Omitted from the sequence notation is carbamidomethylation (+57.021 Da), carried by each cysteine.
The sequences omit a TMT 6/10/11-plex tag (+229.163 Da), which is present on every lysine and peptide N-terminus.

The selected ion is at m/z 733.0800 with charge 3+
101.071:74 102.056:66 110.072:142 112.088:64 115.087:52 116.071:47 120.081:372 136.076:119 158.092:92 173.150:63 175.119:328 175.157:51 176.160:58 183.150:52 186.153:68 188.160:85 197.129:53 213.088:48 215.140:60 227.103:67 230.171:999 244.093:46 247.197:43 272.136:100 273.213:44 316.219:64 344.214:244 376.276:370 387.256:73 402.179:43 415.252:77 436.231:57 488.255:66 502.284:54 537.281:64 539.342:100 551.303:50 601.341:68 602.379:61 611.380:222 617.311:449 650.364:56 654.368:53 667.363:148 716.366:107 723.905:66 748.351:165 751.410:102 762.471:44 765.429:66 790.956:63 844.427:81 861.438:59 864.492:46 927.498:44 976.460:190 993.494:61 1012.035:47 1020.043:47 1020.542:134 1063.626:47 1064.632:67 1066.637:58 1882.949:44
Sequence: NASDMIDKLTLTFNR
Probability correct: 0.90
Could also be: none
Modified residues: only the fixed ones | Chemical formula: C90[13C]8H163N23[15N]2O29S | Monoisotopic mass: 2196.1978 Da | Error: +9.2 ppm | Bonds covered: 13 of 14 | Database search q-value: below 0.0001 | Source protein: ATP synthase F(1) complex subunit gamma, mitochondrial (Atp5f1c, Q91VR2) | Position in protein: 263-277 | Species: Mus musculus | Order not shown by the fragments: F13-N14
Peak assignments: y1 at 175.119; y3 at 436.231; y4 at 537.281; y5 at 650.364; y6 at 751.410; y7 at 864.492; y8++ at 611.380; y11++ at 790.956; y14++ at 927.498; b1 at 344.214; b2 at 415.252; b3 at 502.284; b4 at 617.311; b5 at 748.351; b6 at 861.438; b7 at 976.460; b8++ at 667.363; b9++ at 723.905; y1-NH3 at 158.092; y2-NH3 at 272.136; y8-H2O++ at 602.379; b10-H2O++ at 765.429; a1 at 316.219; a2 at 387.256; int. LT-H2O at 197.129; int. LT at 215.140; immonium R-NH3 at 112.088; immonium F at 120.081; whole tag at 230.171

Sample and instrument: The sample was prepared from Mus musculus. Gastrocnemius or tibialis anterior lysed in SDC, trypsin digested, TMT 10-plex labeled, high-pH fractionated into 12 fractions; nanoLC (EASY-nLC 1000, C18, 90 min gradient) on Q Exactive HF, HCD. Sample conditions: material: skeletal muscle. The proteins underwent trypsin digestion. Instrument used: Q Exactive HF.